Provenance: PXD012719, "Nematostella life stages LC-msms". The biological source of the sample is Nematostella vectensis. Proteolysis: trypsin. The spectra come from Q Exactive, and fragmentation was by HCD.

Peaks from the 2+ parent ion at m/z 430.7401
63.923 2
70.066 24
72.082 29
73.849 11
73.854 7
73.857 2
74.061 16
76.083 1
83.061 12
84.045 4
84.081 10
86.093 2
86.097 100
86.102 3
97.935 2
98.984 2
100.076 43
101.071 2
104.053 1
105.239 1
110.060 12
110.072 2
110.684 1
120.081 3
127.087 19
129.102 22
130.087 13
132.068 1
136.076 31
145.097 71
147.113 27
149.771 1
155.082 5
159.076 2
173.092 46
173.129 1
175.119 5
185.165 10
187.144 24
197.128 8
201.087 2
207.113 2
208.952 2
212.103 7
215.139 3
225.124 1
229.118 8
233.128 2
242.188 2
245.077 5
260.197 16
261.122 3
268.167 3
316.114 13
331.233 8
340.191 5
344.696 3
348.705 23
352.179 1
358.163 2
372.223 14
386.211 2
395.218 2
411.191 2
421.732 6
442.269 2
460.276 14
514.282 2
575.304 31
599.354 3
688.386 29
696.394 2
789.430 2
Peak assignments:
- Imm-T, 74.061
- Imm-E-H2O, 84.045
- Imm-K-NH3, 84.081
- Imm-L/I, 86.097
- y1-H2O, 129.102
- y1-NH3, 130.087
- a2, 145.097
- y1, 147.113
- b2-H2O, 155.082
- b2, 173.092
- int(TL-CO), 187.144
- int(TL-H2O), 197.128
- int(EA), 201.087
- int(TL), 215.139
- int(LD), 229.118
- y2-H2O, 242.188
- int(DE), 245.077
- y2, 260.197
- b3-H2O, 268.167
- int(DEA), 316.114
- y3, 331.233
- y6 2+, 344.696
- int(LDE), 358.163
- y7-H2O 2+, 386.211
- y7 2+, 395.218
- precursor-H2O 2+, 421.732
- y4-H2O, 442.269
- y4, 460.276
- y5, 575.304
- y6, 688.386
- y7, 789.430
ID: ATLDEALK
Est. probability: 99%
Lower-ranked matches: none close
Elemental formula: C37H65N9O14
Matched intensity: 62%
Bond coverage: 7 of 7
Neutral mass: 859.466 Da
Residues the ladder does not order: none